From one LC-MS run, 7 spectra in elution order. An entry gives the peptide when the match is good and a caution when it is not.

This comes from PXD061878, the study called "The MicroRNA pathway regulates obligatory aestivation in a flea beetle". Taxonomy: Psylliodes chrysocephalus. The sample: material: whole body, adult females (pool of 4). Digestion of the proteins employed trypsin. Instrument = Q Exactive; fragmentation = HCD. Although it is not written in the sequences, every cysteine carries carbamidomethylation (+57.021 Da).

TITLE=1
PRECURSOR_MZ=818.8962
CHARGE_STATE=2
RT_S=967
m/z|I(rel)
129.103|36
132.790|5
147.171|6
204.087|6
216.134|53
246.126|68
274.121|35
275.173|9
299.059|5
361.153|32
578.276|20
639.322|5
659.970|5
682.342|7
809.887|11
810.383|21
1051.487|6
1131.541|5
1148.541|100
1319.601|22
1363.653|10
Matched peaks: 129.10 = y1-H2O; 216.13 = int SK; 246.13 = a2; 274.12 = b2; 275.17 = y2; 361.15 = b3; 578.28 = y5; 682.34 = y13²⁺; 809.89 = prec-H2O²⁺; 810.38 = prec-NH3²⁺; 1051.49 = y10; 1148.54 = y11
Best hit: CISKPGTSLDSSEQK
Confidence in the match: probable

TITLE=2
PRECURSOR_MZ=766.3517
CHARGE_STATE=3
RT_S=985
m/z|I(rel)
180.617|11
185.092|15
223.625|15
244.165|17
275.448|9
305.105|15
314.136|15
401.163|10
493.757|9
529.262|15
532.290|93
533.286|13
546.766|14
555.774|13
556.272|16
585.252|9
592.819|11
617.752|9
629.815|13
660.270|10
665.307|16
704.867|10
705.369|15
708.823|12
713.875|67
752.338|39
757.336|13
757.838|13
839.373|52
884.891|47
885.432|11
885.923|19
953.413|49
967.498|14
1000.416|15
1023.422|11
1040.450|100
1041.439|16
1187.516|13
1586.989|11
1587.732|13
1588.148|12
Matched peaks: 185.09 = b2; 314.14 = b3; 401.16 = b4; 529.26 = b5; 546.77 = b11-H2O²⁺; 555.77 = b11²⁺; 556.27 = b11²⁺+i; 585.25 = y11-H2O²⁺; 665.31 = y6; 752.34 = y7; 839.37 = y8; 884.89 = y17²⁺; 953.41 = y9; 1023.42 = y10-NH3; 1040.45 = y10; 1187.52 = y11
Best hit: SPESKPPATTNFSNSSSNSTEK
Confidence in the match: probable

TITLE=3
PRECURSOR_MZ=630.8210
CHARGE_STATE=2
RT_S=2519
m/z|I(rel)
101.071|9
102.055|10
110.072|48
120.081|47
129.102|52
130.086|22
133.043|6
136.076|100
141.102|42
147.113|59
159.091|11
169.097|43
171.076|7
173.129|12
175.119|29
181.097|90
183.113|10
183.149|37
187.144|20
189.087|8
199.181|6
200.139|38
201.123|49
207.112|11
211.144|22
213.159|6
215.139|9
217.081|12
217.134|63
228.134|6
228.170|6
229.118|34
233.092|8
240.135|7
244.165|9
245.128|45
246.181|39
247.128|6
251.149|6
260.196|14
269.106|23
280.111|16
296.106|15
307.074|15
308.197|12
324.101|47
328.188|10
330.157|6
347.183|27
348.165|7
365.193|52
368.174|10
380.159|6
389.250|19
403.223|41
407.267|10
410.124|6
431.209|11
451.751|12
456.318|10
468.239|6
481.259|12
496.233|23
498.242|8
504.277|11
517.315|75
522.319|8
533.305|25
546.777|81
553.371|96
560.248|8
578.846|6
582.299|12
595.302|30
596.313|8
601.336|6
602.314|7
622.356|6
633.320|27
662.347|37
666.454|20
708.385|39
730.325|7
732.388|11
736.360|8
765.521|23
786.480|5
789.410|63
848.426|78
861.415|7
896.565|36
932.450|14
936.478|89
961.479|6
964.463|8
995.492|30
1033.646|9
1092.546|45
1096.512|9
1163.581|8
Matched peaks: nothing assigned
Best hit: unidentified
Seems to contain ions of: NIHMVIPPIVK, charge 2, m/z 630.88; its peaks: 147.11 = y1; 228.13 = b2; 246.18 = y2; 365.19 = b3; 456.32 = y4; 496.23 = b4; 553.37 = y5; 595.30 = b5; 666.45 = y6; 708.39 = b6; 765.52 = y7; 896.57 = y8

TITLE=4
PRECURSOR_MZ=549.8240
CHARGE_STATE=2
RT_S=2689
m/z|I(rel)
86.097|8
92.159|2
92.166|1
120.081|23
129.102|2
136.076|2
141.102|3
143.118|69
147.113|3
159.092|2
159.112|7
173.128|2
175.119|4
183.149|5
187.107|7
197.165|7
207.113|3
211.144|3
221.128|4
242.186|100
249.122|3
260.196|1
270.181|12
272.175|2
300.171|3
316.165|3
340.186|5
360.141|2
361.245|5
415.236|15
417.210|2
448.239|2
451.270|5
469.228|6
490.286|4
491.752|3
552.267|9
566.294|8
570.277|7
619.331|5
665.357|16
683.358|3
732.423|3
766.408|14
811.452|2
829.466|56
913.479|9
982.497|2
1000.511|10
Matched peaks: nothing assigned
Best hit: no reliable match
Seems to contain ions of: VSFTVDYIR, charge 2, m/z 550.29; its peaks: 175.12 = y1; 187.11 = b2; 566.29 = y4; 665.36 = y5; 766.41 = y6; 913.48 = y7; 1000.51 = y8

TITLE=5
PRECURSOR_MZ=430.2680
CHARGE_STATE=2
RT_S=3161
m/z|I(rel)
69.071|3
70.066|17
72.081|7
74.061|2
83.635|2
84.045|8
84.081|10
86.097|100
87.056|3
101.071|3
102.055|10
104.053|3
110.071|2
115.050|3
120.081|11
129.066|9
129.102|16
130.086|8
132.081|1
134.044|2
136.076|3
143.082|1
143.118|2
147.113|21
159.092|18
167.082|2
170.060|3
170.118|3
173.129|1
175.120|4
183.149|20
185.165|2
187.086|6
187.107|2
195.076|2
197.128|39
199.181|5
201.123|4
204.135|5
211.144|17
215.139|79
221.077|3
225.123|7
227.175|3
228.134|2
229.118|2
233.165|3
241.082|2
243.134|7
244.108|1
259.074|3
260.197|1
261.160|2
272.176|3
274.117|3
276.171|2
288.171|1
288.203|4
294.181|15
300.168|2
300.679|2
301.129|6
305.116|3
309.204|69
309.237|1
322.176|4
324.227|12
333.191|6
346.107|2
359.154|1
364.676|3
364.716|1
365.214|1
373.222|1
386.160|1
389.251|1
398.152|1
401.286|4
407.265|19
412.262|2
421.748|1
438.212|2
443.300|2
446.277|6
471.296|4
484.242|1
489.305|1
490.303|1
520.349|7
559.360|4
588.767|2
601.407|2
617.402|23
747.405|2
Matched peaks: 70.07 = Imm-P; 84.05 = Imm-E-H2O; 84.08 = Imm-K-NH3; 86.10 = Imm-L/I; 102.06 = a1; 120.08 = Imm-F; 129.10 = y1-H2O; 130.09 = y1-NH3; 147.11 = y1; 183.15 = int IP-CO; 199.18 = int IL-CO; 211.14 = int IP; 215.14 = a2; 225.12 = b2-H2O; 227.18 = int IL; 233.17 = int LF-CO; 243.13 = b2; 261.16 = int LF; 276.17 = y2-H2O; 294.18 = y2; 309.20 = y5²⁺; 322.18 = b3-H2O; 324.23 = int IPI; 407.27 = y3; 471.30 = int PILF; 520.35 = y4; 617.40 = y5
Best hit: EIPILFK
Confidence in the match: probable

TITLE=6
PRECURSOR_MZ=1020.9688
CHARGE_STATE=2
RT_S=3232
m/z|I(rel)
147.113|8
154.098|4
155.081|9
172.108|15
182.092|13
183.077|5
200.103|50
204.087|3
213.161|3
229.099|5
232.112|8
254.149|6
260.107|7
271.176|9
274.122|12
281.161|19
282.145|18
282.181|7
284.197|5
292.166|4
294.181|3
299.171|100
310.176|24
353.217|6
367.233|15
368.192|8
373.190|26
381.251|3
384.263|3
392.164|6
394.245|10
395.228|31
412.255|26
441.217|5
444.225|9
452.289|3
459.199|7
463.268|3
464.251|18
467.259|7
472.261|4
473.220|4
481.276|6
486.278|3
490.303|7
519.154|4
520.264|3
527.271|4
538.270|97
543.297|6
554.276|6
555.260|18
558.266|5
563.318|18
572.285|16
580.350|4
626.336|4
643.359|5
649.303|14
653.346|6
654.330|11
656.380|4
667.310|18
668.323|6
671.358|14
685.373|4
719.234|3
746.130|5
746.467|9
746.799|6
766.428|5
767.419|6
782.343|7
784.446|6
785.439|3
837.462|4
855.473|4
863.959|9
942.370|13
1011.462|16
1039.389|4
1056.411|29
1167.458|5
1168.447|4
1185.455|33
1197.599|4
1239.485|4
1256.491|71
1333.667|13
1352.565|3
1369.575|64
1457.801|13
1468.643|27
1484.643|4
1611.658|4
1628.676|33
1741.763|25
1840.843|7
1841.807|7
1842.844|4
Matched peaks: nothing assigned
Best hit: no reliable match

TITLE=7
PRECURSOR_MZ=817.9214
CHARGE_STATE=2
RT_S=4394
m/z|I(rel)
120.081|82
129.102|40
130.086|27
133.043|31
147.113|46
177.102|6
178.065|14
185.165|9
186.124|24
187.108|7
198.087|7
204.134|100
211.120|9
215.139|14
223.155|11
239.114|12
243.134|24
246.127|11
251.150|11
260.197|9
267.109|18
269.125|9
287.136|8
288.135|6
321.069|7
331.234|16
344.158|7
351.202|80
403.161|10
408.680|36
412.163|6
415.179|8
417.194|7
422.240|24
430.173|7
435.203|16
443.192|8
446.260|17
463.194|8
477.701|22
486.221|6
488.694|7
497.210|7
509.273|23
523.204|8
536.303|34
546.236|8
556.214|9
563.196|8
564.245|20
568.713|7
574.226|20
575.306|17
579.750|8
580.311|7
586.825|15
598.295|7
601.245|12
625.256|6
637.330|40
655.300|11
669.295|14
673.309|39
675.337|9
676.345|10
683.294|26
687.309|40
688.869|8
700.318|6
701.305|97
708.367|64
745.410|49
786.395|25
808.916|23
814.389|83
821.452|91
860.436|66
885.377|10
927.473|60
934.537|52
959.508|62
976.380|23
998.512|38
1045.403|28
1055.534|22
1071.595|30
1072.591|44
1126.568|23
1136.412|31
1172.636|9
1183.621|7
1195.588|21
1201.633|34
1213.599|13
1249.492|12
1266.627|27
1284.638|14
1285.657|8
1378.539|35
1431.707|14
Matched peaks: 120.08 = Imm-F; 129.10 = y1-H2O; 130.09 = y1-NH3; 147.11 = y1; 186.12 = y2-H2O; 187.11 = y2-NH3; 204.13 = y2; 211.12 = int TH-CO; 223.16 = int HI-CO; 239.11 = int TH; 251.15 = int HI; 287.14 = int AGAS; 288.14 = a3; 351.20 = y3; 422.24 = y4; 435.20 = a4; 463.19 = b4; 509.27 = y5; 536.30 = y11²⁺; 546.24 = b5-H2O; 564.25 = b5; 580.31 = y6; 586.83 = y12²⁺; 598.30 = b12-H2O²⁺; 637.33 = y7; 673.31 = a6; 683.29 = b6-H2O; 688.87 = y14²⁺; 701.31 = b6; 708.37 = y8; 786.40 = a7; 808.92 = prec-H2O²⁺; 814.39 = b7; 821.45 = y9; 927.47 = b8; 934.54 = y10; 998.51 = b9; 1055.53 = b10; 1071.60 = y11; 1126.57 = b11; 1172.64 = y12; 1195.59 = b12-H2O; 1213.60 = b12; 1266.63 = b13-H2O; 1284.64 = b13; 1431.71 = b14
Best hit: [Gln->pyro-Glu]-QFGFTHIIAGASAFGK
Confidence in the match: confident